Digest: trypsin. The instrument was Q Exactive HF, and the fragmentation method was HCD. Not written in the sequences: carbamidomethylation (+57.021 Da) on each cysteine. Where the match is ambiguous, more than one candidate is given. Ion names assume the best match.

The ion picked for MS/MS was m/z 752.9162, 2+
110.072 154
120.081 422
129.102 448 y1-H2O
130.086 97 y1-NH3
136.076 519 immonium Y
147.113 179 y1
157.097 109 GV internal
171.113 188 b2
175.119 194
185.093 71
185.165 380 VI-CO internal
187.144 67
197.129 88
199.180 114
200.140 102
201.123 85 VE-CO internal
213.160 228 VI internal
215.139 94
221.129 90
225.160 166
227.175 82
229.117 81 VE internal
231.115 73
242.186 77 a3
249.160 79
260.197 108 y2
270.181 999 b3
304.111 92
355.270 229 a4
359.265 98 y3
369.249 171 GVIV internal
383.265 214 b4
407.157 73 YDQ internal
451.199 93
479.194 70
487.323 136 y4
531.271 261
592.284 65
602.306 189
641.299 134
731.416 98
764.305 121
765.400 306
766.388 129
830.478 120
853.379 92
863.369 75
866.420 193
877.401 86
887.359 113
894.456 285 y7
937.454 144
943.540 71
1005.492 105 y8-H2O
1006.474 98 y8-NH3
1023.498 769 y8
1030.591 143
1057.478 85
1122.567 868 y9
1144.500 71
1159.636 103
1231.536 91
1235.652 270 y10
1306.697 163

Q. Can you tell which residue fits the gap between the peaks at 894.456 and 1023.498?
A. Taking the difference yields 129.042, in agreement with glutamate (E), residue mass 129.043.

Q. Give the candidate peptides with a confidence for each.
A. LGVIVEEYDQVLK
Est. probability: 99%